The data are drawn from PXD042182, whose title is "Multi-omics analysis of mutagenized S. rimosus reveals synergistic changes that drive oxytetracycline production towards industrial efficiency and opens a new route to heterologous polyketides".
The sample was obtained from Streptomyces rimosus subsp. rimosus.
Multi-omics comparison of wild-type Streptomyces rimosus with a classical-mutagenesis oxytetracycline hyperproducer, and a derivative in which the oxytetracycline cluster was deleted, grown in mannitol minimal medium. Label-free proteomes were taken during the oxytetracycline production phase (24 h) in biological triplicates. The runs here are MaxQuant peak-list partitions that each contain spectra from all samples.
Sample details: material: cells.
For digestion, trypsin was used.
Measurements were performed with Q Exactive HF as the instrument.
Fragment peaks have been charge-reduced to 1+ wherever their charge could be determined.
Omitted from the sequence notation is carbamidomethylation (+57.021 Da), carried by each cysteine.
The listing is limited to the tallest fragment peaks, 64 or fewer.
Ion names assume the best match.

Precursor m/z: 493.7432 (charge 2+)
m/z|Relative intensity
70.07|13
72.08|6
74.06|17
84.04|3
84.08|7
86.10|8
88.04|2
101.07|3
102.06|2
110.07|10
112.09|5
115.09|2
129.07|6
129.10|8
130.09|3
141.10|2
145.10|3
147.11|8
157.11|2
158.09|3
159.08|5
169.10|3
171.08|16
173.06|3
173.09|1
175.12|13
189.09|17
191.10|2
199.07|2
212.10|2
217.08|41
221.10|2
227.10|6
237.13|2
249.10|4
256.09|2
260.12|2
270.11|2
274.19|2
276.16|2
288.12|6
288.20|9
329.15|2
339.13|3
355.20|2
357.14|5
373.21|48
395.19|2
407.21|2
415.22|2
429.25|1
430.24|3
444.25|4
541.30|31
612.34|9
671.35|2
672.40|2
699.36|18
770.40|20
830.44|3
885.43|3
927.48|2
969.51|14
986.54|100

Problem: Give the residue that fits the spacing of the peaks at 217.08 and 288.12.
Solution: Difference 71.04, in line with alanine (A) (residue mass 71.04).

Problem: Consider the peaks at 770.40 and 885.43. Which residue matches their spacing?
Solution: The difference is 115.03, which corresponds to aspartate (D), residue mass 115.03.

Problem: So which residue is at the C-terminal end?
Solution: Lysine, written K.

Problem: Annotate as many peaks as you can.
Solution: 147.11: y1, 276.16: y2, 373.21: y3, 444.25: y4, 541.30: y5, 612.34: y6, 770.40: y8, 885.43: y9, 217.08: b2, 288.12: b3, 129.10: y1-H2O, 130.09: y1-NH3, 355.20: y3-H2O, 199.07: b2-H2O, 270.11: b3-H2O, 357.14: b4-H2O, 74.06: a1, 189.09: a2, 260.12: a3, 141.10: int. AP-CO, 159.08: int. AS, 169.10: int. AP, 227.10: int. PE, 395.19: int. PAPE, 70.07: immonium P, 84.04: immonium E-H2O, 84.08: immonium K-NH3, 88.04: immonium D, 102.06: immonium E

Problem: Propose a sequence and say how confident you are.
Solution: TDASAPAPEK
Probability correct: 99%
Alternatives: nothing close

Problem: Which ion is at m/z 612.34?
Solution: For m/z 612.34, the assignment is y6: the last 6 residues (APAPEK), charge 1+.